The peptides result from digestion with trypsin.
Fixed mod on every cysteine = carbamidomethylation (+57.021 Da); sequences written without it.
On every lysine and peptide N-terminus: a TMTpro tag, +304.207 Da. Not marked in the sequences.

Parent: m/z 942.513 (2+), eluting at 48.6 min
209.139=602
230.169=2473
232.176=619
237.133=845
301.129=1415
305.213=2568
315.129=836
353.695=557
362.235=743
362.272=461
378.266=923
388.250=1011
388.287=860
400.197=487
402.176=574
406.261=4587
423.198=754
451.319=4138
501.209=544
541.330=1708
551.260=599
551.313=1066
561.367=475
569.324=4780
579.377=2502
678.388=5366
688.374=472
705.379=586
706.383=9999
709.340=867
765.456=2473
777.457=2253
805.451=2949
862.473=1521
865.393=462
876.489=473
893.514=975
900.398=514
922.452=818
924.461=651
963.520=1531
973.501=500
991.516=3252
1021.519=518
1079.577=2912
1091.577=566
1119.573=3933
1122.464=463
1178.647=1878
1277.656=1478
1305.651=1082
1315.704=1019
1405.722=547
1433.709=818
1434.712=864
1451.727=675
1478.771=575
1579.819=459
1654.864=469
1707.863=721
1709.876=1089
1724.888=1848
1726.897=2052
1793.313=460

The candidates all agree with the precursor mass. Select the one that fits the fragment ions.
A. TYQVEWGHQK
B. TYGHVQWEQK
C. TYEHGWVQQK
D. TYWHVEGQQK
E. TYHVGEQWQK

E.

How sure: very high
Peaks accounted for:
209.14  int HV-CO
237.13  int HV
301.13  int YH
305.21  whole tag
315.13  int GEQ
378.27  a1
400.20  int YHV
406.26  b1
423.20  int HVGE
451.32  y1
501.21  int GEQW
541.33  a2
551.31  b2-H2O
561.37  y2-H2O
569.32  b2
579.38  y2
678.39  a3
688.37  b3-H2O
706.38  b3
765.46  y3
777.46  a4
805.45  b4
862.47  b5
876.49  y4-NH3
893.51  y4
963.52  a6
973.50  b6-H2O
991.52  b6
1079.58  y6
1091.58  a7
1119.57  b7
1178.65  y7
1277.66  a8
1305.65  b8
1315.70  y8
1405.72  a9
1433.71  b9
1434.71  b9 iso1
1478.77  y9